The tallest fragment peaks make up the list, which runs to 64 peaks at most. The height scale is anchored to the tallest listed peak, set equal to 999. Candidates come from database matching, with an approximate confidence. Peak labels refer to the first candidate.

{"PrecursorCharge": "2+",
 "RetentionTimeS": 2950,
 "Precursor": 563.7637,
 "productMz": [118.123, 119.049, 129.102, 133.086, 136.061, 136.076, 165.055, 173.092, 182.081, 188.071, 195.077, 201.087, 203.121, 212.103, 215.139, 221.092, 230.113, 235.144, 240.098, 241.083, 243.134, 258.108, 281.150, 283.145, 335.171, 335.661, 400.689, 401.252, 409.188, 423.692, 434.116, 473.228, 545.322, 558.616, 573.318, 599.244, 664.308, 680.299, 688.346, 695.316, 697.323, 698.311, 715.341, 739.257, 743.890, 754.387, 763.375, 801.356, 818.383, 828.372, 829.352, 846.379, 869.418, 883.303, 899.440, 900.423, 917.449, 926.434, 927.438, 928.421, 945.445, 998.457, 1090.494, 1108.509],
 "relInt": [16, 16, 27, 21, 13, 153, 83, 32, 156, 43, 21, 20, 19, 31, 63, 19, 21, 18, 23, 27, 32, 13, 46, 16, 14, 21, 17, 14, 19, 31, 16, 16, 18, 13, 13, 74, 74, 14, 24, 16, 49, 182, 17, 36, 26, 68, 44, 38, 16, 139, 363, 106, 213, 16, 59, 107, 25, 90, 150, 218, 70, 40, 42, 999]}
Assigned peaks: 182.081 -> y1 +Y, 281.150 -> y2 +V, 754.387 -> y6, 869.418 -> y7 +D, 998.457 -> y8 +E, 258.108 -> b2 +QE, 715.341 -> b6, 846.379 -> b7 +M, 423.692 -> b7²⁺, 945.445 -> b8 +V, 473.228 -> b8²⁺, 240.098 -> b2-H2O, 241.083 -> b2-NH3, 599.244 -> b5-NH3, 697.323 -> b6-H2O, 698.311 -> b6-NH3, 828.372 -> b7-H2O, 829.352 -> b7-NH3, 927.438 -> b8-H2O, 928.421 -> b8-NH3, 230.113 -> a2, 818.383 -> a7, 917.449 -> a8, 136.076 -> Y immonium
Peptide: QEDSRVMVY 99%
Modified residues: none; Molecular formula: C47H75N13O17S; Theoretical neutral mass: 1125.5125 Da; Bonds covered: 6 of 8; Measured neutral mass: 1125.513 Da; Residues whose order the peaks leave open: S4-V6

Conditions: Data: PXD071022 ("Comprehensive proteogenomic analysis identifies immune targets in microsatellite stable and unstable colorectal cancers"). This one is from Homo sapiens. No enzymatic digestion preceded the measurement of these peptides. Spectra were acquired on Orbitrap Ascend.